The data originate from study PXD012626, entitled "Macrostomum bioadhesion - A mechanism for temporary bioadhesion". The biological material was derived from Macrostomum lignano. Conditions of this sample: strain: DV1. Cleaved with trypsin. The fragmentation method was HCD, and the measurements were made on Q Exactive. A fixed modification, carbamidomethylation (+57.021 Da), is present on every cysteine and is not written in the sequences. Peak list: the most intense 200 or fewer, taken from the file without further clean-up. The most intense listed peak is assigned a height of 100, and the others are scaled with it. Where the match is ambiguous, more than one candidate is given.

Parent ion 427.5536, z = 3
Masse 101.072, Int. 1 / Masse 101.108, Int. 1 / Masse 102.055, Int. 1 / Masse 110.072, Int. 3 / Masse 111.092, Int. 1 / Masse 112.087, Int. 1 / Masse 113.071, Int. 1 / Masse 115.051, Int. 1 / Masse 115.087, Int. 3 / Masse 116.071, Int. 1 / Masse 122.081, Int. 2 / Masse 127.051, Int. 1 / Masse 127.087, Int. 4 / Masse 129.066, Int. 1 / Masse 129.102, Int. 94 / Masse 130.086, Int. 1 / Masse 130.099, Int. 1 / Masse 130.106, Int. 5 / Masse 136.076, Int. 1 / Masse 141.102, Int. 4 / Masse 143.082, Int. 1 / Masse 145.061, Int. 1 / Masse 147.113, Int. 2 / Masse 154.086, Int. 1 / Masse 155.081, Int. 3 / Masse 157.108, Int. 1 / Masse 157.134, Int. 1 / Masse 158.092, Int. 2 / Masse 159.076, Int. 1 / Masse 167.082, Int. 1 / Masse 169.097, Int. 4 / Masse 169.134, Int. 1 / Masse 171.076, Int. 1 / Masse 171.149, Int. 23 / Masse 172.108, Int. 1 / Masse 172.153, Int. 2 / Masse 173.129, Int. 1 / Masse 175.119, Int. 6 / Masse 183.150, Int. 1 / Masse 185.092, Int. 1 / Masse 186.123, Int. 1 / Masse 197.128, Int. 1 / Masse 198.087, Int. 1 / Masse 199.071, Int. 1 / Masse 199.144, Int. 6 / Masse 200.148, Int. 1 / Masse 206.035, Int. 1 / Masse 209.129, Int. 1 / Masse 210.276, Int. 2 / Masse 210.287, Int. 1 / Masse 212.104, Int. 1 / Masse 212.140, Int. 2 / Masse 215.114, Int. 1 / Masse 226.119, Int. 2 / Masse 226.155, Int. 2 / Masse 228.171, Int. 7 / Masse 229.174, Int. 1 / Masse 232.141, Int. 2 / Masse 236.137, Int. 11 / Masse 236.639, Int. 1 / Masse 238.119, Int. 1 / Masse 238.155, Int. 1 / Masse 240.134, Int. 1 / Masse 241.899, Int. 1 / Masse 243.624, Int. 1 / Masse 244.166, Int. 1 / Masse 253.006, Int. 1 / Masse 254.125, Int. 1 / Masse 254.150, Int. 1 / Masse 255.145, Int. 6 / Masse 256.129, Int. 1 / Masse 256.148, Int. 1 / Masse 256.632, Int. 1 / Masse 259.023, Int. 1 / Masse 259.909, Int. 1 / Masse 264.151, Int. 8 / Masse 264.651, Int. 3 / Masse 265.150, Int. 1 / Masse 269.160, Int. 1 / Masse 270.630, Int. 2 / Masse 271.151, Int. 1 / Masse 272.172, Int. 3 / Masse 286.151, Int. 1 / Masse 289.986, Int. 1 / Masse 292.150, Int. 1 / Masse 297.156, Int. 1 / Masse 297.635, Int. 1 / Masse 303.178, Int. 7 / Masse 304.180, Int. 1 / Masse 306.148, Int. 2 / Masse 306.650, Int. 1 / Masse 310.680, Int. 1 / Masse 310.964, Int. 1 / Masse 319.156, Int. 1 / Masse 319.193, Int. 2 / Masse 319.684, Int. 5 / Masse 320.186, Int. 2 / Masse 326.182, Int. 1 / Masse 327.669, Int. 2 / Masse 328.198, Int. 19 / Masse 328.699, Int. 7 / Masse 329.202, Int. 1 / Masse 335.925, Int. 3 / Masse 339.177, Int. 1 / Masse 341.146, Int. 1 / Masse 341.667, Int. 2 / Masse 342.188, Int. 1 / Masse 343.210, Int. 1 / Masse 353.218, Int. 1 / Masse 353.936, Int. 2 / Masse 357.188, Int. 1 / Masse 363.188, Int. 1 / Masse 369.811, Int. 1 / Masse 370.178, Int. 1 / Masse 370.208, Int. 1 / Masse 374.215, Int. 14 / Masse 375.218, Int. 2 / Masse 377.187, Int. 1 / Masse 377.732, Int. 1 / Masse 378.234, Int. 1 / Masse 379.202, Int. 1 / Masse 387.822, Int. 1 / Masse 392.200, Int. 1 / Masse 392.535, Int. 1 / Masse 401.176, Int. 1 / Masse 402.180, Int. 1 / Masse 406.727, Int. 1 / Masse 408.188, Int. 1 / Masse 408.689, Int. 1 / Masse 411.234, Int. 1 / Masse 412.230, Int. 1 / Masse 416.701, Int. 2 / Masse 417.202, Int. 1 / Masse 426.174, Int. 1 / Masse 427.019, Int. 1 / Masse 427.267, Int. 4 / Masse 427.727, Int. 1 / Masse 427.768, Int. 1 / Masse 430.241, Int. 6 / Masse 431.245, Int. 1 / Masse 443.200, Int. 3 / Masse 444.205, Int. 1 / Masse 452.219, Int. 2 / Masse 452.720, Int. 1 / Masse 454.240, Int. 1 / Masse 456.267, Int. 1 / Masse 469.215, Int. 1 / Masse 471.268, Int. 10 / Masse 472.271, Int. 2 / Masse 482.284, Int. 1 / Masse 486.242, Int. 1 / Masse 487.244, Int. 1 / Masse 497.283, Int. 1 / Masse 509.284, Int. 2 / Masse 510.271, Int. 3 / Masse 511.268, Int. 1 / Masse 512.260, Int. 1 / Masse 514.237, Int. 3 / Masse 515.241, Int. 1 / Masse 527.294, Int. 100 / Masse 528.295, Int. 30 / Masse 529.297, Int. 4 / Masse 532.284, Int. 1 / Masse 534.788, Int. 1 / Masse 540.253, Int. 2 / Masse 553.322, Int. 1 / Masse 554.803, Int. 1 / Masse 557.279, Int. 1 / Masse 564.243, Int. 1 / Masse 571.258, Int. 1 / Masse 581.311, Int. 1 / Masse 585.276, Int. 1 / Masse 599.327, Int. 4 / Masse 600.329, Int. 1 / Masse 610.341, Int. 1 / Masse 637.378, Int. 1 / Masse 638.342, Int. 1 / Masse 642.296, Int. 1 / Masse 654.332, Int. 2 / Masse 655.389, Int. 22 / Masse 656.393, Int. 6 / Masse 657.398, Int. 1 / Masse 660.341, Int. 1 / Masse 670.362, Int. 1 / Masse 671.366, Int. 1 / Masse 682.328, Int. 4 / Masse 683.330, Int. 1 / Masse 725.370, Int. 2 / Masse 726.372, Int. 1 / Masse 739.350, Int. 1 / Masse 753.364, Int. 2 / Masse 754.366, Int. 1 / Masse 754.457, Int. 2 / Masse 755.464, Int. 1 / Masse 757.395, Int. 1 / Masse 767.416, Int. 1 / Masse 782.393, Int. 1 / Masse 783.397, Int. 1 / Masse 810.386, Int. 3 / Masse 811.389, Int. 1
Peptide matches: {"GDNRAPAAGPAAGR": "99%"}
PTMs: none
Precursor error: +0.6 ppm
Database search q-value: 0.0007
Order not fixed by the main ion series: G1-D2, N3-R4
What each peak is:
mz,ion
175.119,y1
232.141,y2
303.178,y3
374.215,y4
471.268,y5
236.137,y5^2
599.327,y7
670.362,y8
767.416,y9
554.803,y12^2
443.200,b4
514.237,b5
306.148,b6^2
682.328,b7
341.667,b7^2
753.364,b8
377.187,b8^2
810.386,b9
157.108,y1-H2O
158.092,y1-NH3
215.114,y2-NH3
286.151,y3-NH3
357.188,y4-NH3
454.240,y5-NH3
511.268,y6-NH3
297.635,b6-NH3^2
145.061,a2
486.242,a5
654.332,a7
725.370,a8
782.393,a9
112.087,immonium R-NH3
236.639,y5^2 iso1
304.180,y3 iso1
306.650,b6^2 iso1
375.218,y4 iso1
444.205,b4 iso1
472.271,y5 iso1
487.244,a5 iso1
515.241,b5 iso1
600.329,y7 iso1
671.366,y8 iso1
683.330,b7 iso1
726.372,a8 iso1
754.366,b8 iso1
783.397,a9 iso1
811.389,b9 iso1
Likely co-fragmented peptide: VVKPSAPR (2+, m/z 427.27): b2 199.144, y2 272.172, y3 343.210, y4 430.241, y5 527.294, y6 655.389, y7 754.457